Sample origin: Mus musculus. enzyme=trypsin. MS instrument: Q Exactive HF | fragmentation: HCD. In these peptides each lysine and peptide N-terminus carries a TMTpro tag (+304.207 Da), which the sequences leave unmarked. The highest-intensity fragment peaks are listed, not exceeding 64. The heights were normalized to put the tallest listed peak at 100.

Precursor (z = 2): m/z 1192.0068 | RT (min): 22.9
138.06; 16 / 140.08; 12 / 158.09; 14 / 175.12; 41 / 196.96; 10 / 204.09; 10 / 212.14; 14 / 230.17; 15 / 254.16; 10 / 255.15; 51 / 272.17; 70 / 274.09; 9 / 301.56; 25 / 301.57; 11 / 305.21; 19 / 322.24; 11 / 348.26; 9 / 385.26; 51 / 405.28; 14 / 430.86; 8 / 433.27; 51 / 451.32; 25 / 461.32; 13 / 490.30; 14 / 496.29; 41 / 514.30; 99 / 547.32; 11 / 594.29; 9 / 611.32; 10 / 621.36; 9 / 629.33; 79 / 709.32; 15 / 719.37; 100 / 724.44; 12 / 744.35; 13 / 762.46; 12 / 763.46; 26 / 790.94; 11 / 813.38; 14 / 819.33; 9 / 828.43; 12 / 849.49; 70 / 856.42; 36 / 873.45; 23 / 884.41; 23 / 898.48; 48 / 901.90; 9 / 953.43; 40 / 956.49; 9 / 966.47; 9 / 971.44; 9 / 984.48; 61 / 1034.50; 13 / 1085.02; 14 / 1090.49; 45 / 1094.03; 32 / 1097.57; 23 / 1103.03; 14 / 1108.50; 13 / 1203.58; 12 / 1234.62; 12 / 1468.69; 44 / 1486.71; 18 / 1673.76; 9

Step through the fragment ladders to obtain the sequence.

The neutral mass is 2381.999 Da for the 2+ precursor at m/z 1192.0068.

For the y series, read from the C-terminus and start from water plus a proton (19.018):
y1 175.12: +156.10 = R
y2 272.17: +97.05 = P
y3 385.26: +113.09 = L/I
y4 514.30: +129.04 = E
y5 629.33: +115.03 = D
y6 744.35: +115.02 = D
Remaining mass between the last y ion and MH+: 1638.66 = unidentified residues

b series (read from the N-terminus; start 1.007, a proton):
b1 433.27: +432.26 = Q with the terminal +304.21
b2 490.30: +57.03 = G
b3 547.32: +57.02 = G
b5 719.37: +172.05 = a gap (could be D + G, in either order)
b6 856.42: +137.05 = H
b7 984.48: +128.06 = Q
b8 1097.57: +113.09 = L/I
b9 1234.62: +137.05 = H

From b 1234.62, y 744.35 and the neutral mass: 405.04 = unidentified residues

Together the steps give QGG[gap 172.05]HQLH[gap 405.04]DDELPR, with each open stretch written as its mass. I and L are not distinguished.

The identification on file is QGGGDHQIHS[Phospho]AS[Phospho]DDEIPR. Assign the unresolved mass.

- GD: calculated 172.048, observed 172.05
- S[Phospho]AS[Phospho]: calculated 405.034, observed 405.04
The whole peptide comes to 2381.996 Da, against 2381.999 measured.

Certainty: 0.99
Assignments: 158.09 y1-NH3 | 175.12 y1 | 254.16 y2-H2O | 255.15 y2-NH3 | 272.17 y2 | 305.21 intact tag | 385.26 y3 | 405.28 a1 | 433.27 b1 | 490.30 b2 | 496.29 y4-H2O | 514.30 y4 | 547.32 b3 | 611.32 y5-H2O | 629.33 y5 | 719.37 b5 | 744.35 y6 | 813.38 y7-H3PO4 | 828.43 a6 | 856.42 b6 | 884.41 y8-H3PO4 | 956.49 a7 | 966.47 b7-H2O | 984.48 b7 | 1097.57 b8 | 1234.62 b9